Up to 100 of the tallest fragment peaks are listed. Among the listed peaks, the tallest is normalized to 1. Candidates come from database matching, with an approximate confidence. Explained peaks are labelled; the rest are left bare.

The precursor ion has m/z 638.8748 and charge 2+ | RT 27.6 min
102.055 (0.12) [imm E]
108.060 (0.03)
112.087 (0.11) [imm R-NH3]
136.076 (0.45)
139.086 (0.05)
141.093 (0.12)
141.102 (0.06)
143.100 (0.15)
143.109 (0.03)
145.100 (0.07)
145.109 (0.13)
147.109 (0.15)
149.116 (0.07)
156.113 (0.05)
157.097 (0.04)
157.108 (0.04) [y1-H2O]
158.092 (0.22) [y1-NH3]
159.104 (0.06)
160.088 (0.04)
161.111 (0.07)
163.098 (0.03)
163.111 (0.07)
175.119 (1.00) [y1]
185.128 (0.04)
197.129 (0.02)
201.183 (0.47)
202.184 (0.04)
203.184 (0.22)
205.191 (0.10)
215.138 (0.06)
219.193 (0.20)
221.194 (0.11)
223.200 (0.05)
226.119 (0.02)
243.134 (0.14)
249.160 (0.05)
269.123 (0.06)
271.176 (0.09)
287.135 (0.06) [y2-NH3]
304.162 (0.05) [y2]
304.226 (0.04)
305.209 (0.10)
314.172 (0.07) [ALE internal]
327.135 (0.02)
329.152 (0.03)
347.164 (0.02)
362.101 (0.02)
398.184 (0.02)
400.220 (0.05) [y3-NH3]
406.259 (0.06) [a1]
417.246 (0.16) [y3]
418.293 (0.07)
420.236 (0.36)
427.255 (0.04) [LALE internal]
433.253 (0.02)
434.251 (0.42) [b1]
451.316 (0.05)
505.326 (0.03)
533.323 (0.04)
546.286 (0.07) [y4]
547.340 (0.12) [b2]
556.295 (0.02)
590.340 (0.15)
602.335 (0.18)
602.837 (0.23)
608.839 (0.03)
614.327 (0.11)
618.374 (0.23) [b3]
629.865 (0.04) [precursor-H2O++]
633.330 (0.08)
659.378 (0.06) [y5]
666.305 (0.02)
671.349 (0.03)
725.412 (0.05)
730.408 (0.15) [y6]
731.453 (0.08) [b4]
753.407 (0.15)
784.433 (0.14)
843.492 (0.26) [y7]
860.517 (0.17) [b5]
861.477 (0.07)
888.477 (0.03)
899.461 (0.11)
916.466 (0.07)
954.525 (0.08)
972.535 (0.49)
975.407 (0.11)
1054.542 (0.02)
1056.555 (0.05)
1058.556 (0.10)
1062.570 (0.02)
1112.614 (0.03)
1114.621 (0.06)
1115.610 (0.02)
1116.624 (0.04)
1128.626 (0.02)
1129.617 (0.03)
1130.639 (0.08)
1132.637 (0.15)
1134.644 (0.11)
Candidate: [iTRAQ8plex]-ELALELER, 0.99
Theoretical neutral mass: 1275.7341 Da
Mass error: +0.7 ppm
Explained intensity: 34%
Bonds covered: 7 of 7
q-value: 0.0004
From protein: ABC-transporter ATP-binding protein (MAE_23080, B0JGC5)
Position in protein: 235-242
Taxon: Microcystis aeruginosa

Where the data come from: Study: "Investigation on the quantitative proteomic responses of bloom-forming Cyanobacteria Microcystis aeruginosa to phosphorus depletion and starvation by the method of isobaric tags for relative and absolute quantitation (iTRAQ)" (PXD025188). Species of origin: Microcystis aeruginosa. Sample conditions: strain: FACHB-905; material: cells; medium: BG-11 with varied phosphorus; time: 7 days; mixed conditions: phosphorus 5.4 mg/L (2 replicates), 0.054 mg/L (3 replicates), 0 mg/L (3 replicates); fraction: SCX fraction 5. Proteins were digested with trypsin. The spectra come from Q Exactive HF, and fragmentation was by HCD.